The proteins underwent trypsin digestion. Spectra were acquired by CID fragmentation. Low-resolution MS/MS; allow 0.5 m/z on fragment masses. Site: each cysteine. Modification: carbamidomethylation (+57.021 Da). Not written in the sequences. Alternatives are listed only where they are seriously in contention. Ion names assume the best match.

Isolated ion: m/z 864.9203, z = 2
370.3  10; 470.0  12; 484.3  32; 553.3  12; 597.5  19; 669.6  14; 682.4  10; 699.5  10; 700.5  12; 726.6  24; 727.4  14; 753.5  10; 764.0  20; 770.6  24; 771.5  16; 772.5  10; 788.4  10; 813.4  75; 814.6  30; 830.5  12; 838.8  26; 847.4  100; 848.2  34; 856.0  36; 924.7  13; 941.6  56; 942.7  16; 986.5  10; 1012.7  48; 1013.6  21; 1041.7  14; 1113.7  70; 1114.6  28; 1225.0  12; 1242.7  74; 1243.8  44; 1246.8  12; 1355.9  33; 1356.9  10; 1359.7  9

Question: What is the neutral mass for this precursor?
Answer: With 1.00728 as the proton mass, (m/z − 1.00728) × 2 = 1727.826 Da.

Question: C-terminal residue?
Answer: Residue: lysine (K).

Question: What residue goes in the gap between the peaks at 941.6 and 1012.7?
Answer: The gap equals 71.1 and corresponds to alanine (A), which has a residue mass of 71.0.

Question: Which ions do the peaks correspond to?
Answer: 370.3 is y3+, 484.3 is y4+, 597.5 is y5+, 726.6 is y6+, 813.4 is y7+, 941.6 is y8+, 1012.7 is y9+, 1113.7 is y10+, 1242.7 is y11+, 1355.9 is y12+, 788.4 is b8+, 1359.7 is b13+, 669.6 is y12-H2O++, 699.5 is b7-H2O+, 700.5 is b7-NH3+, 770.6 is b8-H2O+, 986.5 is b10-NH3+, 856.0 is p-H2O++, 727.4 is y6+ 13C, 814.6 is y7+ 13C, 942.7 is y8+ 13C, 1013.6 is y9+ 13C, 1243.8 is y11+ 13C, 1356.9 is y12+ 13C

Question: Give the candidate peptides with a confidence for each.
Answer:
#1 ANGMIETAQSEINSQK[Label:13C(6)15N(2)] - 0.99

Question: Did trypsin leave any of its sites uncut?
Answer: No missed sites.

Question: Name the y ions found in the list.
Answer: y3, y4, y5, y6, y7, y8, y9, y10, y11 and y12.

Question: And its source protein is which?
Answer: ATP synthase subunit b (atpF, A6QIV1), residues 112 to 127.